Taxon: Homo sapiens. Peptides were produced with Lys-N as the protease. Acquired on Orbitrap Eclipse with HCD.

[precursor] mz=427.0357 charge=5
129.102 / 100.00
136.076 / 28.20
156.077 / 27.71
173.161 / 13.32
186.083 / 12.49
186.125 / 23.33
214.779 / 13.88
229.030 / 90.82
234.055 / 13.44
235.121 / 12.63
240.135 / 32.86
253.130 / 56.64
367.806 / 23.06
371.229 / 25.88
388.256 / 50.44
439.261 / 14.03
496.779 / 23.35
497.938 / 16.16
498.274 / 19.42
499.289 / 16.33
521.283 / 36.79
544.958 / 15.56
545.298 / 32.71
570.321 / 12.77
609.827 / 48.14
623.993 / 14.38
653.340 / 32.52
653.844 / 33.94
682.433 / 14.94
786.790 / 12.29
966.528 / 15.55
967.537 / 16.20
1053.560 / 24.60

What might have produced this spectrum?
KELQAAGKSPEDLERLLPH
ID confidence: high

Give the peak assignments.
253.130 → y2
609.827 → y10++
521.283 → y14+++
653.844 → y11++ iso1
240.135 → b2-H2O
653.340 → y11++
156.077 → y1
371.229 → b3
496.779 → y8++
499.289 → b4
544.958 → y15+++
439.261 → y7++
570.321 → b5
235.121 → y2-H2O

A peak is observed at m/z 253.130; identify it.
m/z 253.130 is assigned as y2, that is, the last 2 residues (PH), charge 1+.

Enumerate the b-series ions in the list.
b3, b4 and b5.

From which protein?
Glucose-6-phosphate isomerase (GPI, P06744), residues 447 to 465.